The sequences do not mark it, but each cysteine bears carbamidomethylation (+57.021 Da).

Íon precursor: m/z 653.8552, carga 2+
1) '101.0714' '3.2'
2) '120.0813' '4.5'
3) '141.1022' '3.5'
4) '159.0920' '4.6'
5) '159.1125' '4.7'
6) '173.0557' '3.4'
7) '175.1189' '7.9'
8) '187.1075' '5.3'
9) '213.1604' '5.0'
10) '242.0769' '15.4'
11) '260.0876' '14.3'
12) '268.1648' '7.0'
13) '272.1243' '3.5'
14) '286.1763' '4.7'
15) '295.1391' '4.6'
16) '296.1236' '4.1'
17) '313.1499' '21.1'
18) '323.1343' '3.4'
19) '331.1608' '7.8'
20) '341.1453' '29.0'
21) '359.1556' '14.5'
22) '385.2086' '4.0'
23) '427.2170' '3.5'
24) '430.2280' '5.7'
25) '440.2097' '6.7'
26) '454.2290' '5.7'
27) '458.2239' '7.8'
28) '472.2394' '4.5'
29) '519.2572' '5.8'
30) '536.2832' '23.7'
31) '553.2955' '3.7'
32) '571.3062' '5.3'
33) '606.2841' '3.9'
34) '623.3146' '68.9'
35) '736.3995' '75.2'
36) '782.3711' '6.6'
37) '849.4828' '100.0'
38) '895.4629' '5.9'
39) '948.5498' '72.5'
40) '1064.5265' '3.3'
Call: GDSVVLISPYTR
P(correct): 99%
Other candidates: none
Modified residues: none
Calculated mass: 1305.6929 Da
Backbone bonds with an ion: 8 of 11
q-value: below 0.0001
Protein's organism: Sordaria macrospora
Precursor neutral mass: 1305.696 Da
Order not fixed by the main ion series: G1-D2, P9-T11
Peak annotations: int SV-CO (159.1125); b2 (173.0557); y1 (175.1189); int SV (187.1075); int VL (213.1604); b3-H2O (242.0769); b3 (260.0876); int SVV-H2O (268.1648); int SVV (286.1763); a4 (331.1608); b4-H2O (341.1453); b4 (359.1556); a5 (430.2280); b5-H2O (440.2097); b5 (458.2239); y4-NH3 (519.2572); y4 (536.2832); b6-H2O (553.2955); b6 (571.3062); y5-NH3 (606.2841); y5 (623.3146); y6 (736.3995); y7 (849.4828); y8 (948.5498)

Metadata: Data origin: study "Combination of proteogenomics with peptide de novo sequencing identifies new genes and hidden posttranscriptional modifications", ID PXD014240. The analysed material came from Sordaria macrospora. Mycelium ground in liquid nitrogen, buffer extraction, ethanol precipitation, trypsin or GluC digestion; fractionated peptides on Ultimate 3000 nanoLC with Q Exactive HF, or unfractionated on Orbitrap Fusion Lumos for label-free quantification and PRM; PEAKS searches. Recorded for this sample: strain: R19027 (wild type); genotype: wild type; genome: PRJNA391581; material: mycelium; time: 7 days; medium: BMM liquid medium; method: trypsin digestion, pH 8. Peptides were produced with trypsin as the protease.